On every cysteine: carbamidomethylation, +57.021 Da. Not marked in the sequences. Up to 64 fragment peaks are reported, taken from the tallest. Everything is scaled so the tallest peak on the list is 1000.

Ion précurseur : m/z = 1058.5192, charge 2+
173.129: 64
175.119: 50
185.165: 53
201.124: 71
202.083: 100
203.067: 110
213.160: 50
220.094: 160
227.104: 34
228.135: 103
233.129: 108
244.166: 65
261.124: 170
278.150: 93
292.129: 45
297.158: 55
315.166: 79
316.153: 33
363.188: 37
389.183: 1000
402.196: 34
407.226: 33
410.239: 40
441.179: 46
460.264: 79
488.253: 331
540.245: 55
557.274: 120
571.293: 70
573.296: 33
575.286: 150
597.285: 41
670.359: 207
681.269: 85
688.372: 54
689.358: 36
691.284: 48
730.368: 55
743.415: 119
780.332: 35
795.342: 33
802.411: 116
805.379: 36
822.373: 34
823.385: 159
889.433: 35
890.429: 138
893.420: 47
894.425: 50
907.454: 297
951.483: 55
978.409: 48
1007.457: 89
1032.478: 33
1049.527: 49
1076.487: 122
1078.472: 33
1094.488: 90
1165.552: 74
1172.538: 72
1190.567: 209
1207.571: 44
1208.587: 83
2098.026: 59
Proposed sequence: DYFGAHTFLIKPEYASEK 0.90
Modifications: none | Formula: C100H142N22O29 | Monoisotopic mass: 2115.0313 Da | Precursor mass error: -3.5 ppm | Explained intensity: 8% | From protein: 6-phosphogluconate dehydrogenase, decarboxylating (SMACR_02832, A0A8S9A005) | Protein's organism: Sordaria macrospora | Residues whose order the peaks leave open: D1-H6, T7-I10, P12-E13, Y14-A15, S16-K18
Fragment ions:
363.19: y3
597.29: y5
691.28: b6
805.38: y7-H2O
823.39: y7
951.48: y8
1049.53: prec-H2O++
1165.55: b10

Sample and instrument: The sample was prepared from Sordaria macrospora. The study establishes TurboID-based proximity labeling (BioID) in the filamentous fungus Sordaria macrospora, using the STRIPAK complex interactor SCI1 as bait. Four biological replicates of a deletion strain complemented with SCI1-TurboID and four of a control strain expressing free TurboID were biotin-boosted, and biotinylated proteins were affinity-enriched and quantified label-free. Experimental condition: material: mycelium; medium: Sordaria Westergaard's medium with 50 nM biotin and 40 mg/L arginine; time: 4 days growth; treatment: biotin boost 10 µM, 30 min; extract: biotin affinity purification (Strep-Tactin). Enzymatic digestion was performed using trypsin. Instrument for these spectra: Q Exactive HF. The peak lists were processed by MaxQuant, which moves fragments of known charge to their 1+ m/z.